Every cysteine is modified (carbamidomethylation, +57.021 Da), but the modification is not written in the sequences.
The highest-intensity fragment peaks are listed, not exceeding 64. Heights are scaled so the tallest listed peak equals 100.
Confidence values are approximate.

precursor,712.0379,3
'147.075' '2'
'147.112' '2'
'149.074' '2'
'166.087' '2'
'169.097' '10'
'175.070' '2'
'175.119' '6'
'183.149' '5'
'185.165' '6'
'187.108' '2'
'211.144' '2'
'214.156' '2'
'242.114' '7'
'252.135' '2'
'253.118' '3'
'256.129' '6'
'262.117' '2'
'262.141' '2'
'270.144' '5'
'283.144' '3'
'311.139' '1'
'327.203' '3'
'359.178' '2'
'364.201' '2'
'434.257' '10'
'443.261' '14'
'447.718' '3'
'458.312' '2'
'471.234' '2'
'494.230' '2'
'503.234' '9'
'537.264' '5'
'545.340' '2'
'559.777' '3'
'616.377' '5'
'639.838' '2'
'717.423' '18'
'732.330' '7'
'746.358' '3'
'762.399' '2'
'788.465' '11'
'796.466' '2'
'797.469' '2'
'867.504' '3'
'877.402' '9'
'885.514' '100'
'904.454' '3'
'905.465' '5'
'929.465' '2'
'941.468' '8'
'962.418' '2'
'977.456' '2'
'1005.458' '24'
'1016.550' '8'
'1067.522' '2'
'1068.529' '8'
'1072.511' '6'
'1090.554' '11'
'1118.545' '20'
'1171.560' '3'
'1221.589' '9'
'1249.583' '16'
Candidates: {"SSVGARGMMQLMPATASLVAR": 0.99}
Modified residues: none; Elemental formula: C88H156N28O27S3; Calculated mass: 2133.0857 Da; Share of listed intensity explained: 74%; Cleavages seen: 12 of 20; Species: Caulobacter vibrioides; Residues the ladder does not order: V3-M8, L18-A20
Annotated peaks:
175.119  y1
458.312  y4
545.340  y5
616.377  y6
717.423  y7
788.465  y8
885.514  y9
443.261  y9^2+
1016.550  y10
175.070  b2
746.358  b8
877.402  b9
1005.458  b10
503.234  b10^2+
1118.545  b11
559.777  b11^2+
1249.583  b12
867.504  y9-H2O
434.257  y9-H2O^2+
256.129  b3-H2O
494.230  b10-H2O^2+
147.075  a2
1090.554  a11
1221.589  a12
169.097  PA internal
187.108  SV internal
252.135  PAT-H2O internal
270.144  PAT internal

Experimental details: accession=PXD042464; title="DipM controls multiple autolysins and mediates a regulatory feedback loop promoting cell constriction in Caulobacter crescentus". The sample was prepared from Caulobacter vibrioides. Proteins were proteolysed with trypsin. Fragmentation by HCD; spectra measured on Q Exactive Plus.